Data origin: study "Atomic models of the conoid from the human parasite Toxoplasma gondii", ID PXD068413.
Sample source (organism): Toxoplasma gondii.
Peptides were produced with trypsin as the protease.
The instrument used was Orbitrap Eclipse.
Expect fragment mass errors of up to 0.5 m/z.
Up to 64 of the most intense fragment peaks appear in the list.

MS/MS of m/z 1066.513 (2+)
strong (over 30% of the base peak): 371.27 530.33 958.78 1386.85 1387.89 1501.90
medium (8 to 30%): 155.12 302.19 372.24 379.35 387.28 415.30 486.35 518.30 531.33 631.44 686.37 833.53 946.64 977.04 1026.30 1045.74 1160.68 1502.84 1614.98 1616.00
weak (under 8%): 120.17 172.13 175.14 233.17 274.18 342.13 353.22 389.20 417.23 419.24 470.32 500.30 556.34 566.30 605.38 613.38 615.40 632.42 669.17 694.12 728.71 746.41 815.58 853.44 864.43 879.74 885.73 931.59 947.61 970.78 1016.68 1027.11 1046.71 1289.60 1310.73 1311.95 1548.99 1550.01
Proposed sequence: TDPGFIDPEDVLFAEDPVR, probability 99%
Modified residues: none; Molecular formula: C96H142N22O33; Monoisotopic mass: 2131.0110 Da; Source protein: Enoyl-CoA hydratase/isomerase family protein (TGME49_294190, A0A125YR83); Organism: Toxoplasma gondii; Measured neutral mass: 2131.011 Da; Order taken from the database: T1-D2, P3-F5, D16-P17
Matched peaks: {"120.17": "Imm-F", "175.14": "y1", "274.18": "y2", "353.22": "b4-H2O", "371.27": "b4 or y3", "486.35": "y4", "500.30": "b5-H2O", "518.30": "b5", "613.38": "b6-H2O", "615.40": "y5", "631.44": "b6", "686.37": "y6", "694.12": "y12++", "746.41": "b7", "833.53": "y7", "946.64": "y8", "947.61": "y8 isotope", "958.78": "y17++", "1045.74": "y9", "1046.71": "y9 isotope", "1160.68": "y10", "1289.60": "y11", "1386.85": "y12", "1387.89": "y12 isotope", "1501.90": "y13", "1502.84": "y13 isotope", "1614.98": "y14", "1616.00": "y14 isotope"}